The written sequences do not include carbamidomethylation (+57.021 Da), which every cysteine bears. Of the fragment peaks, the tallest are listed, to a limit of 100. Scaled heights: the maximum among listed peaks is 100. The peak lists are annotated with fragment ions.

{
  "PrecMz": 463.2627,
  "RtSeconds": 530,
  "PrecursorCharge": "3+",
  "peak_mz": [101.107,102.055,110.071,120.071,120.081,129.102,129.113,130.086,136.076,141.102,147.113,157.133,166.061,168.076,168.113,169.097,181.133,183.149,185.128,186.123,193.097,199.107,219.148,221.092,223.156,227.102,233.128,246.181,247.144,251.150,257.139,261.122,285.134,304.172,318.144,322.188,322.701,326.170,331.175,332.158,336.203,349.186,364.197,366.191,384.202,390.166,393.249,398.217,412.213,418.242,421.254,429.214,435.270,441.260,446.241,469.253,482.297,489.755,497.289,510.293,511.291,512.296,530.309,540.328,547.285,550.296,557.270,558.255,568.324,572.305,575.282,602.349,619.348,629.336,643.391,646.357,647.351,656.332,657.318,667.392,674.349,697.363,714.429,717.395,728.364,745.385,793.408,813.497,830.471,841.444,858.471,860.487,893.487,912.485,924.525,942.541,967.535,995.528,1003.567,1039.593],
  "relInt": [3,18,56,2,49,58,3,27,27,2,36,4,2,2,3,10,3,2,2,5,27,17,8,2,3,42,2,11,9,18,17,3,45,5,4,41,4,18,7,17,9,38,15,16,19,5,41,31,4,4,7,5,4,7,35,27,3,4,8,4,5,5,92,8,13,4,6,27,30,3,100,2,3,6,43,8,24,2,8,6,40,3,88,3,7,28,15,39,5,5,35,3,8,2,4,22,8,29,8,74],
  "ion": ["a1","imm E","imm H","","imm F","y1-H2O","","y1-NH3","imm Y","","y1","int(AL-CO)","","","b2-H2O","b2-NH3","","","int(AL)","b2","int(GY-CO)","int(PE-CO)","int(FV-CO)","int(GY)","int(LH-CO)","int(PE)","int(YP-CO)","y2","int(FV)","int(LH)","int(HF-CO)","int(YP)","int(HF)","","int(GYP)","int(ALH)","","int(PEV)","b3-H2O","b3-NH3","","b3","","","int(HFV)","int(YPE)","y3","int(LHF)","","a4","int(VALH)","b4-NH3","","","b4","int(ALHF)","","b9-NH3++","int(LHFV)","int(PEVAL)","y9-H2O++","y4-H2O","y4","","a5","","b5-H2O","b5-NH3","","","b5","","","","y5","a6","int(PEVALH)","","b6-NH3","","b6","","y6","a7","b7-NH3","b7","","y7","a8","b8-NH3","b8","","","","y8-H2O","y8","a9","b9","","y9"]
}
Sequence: KGYPEVALHFVK [near certain]
Mods: none; Formula: C67H102N16O16; Mass error: +0.2 ppm; Bonds covered: 10 of 11; Measured neutral mass: 1386.766 Da; Order not shown by the fragments: K1-G2

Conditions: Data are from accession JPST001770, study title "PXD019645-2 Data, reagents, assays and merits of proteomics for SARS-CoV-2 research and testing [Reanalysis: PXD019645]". The peptides result from digestion with trypsin. The mass spectrometer used for acquisition was Orbitrap Fusion Lumos.